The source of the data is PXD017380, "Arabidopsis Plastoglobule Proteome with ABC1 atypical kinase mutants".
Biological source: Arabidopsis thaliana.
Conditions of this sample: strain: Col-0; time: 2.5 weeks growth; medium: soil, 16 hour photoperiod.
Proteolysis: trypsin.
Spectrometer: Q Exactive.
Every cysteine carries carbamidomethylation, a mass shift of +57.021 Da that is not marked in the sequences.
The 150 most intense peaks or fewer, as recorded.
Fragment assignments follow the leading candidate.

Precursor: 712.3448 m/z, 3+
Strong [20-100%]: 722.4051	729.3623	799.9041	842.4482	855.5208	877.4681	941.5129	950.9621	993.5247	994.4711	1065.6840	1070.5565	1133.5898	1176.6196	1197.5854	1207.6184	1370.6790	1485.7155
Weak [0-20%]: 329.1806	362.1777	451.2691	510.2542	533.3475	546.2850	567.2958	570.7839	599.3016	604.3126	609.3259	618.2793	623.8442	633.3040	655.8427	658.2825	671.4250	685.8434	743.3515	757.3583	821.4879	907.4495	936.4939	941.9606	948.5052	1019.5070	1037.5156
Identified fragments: 451.2691 y3 +LYR, 729.3623 y5 +YD, 842.4482 y6 +I, 941.5129 y7 +V, 1070.5565 y8 +E, 1207.6184 y9 +H, 604.3126 y9^2, 1370.6790 y10 +Y, 685.8434 y10^2, 1485.7155 y11 +D, 743.3515 y11^2, 799.9041 y12^2 +I, 907.4495 y14^2 +SQ, 950.9621 y15^2 +S, 994.4711 y16^2 +S, 941.9606 y15-H2O^2
Possible identities: {"FSSSQIDYHEVIYDLYR": "confident, 99%"}
Modified residues: none
Elemental formula: C98H139N23O31
Theoretical neutral mass: 2134.0007 Da
Precursor mass error: +5.5 ppm
Share of listed intensity explained: 45%
Backbone bonds with an ion: 12 of 16
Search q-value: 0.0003